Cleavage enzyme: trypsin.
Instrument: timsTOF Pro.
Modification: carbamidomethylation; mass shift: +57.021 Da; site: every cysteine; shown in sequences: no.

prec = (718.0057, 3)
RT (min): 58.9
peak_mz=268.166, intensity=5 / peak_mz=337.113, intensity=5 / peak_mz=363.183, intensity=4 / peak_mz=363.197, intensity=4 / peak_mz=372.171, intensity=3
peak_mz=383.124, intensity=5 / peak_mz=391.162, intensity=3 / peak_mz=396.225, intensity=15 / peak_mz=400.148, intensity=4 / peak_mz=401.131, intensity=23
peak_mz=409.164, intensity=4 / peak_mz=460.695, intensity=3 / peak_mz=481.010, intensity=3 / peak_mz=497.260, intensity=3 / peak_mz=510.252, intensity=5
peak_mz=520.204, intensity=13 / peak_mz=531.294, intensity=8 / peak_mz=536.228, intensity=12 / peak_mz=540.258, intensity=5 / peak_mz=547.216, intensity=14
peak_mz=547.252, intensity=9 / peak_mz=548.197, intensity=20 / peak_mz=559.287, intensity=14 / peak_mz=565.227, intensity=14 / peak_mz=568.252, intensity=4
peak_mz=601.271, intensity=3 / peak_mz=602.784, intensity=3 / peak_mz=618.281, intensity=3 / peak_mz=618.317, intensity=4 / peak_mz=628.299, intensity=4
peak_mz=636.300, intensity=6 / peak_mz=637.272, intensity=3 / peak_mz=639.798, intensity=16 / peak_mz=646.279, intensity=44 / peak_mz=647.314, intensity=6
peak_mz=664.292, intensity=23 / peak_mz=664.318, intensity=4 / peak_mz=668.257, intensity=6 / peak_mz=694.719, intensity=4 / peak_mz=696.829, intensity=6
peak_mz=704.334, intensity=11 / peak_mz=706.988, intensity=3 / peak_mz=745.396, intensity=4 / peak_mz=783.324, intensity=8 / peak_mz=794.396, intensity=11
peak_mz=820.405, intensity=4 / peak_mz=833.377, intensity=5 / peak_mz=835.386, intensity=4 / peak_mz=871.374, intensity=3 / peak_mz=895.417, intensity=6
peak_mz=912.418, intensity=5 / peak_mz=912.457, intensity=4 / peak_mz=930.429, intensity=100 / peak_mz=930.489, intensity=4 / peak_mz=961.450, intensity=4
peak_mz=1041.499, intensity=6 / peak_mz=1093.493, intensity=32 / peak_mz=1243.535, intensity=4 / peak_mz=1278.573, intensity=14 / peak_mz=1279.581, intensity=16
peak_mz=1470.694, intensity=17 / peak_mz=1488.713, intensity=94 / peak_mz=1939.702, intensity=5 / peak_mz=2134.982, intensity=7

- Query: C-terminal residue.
  Lysine [K].

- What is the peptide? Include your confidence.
  QSSDFVPLGQYPEGHFSEK 0.99

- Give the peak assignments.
  * 363.183 = y3
* 510.252 = y4
* 647.314 = y5
* 704.334 = y6
* 833.377 = y7
* 930.429 = y8
* 1093.493 = y9
* 547.252 = y9^2
* 1278.573 = y11
* 639.798 = y11^2
* 1488.713 = y13
* 794.396 = y14^2
* 565.227 = b5
* 664.292 = b6
* 895.417 = b16^2
* 912.418 = y8-18
* 1470.694 = y13-18
* 400.148 = b4-18
* 401.131 = b4-17
* 547.216 = b5-18
* 548.197 = b5-17
* 646.279 = b6-18
* 1041.499 = b10-18
* 636.300 = a6
* 268.166 = int. PLG
* 396.225 = int. PLGQ
* 559.287 = int. PLGQY
* 568.252 = int. PEGHF
* 1279.581 = y11+i

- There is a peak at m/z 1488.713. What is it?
  The peak at m/z 1488.713 is the ion y13, which here means the last 13 residues (PLGQYPEGHFSEK), charge 1+.

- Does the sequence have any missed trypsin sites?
  None present.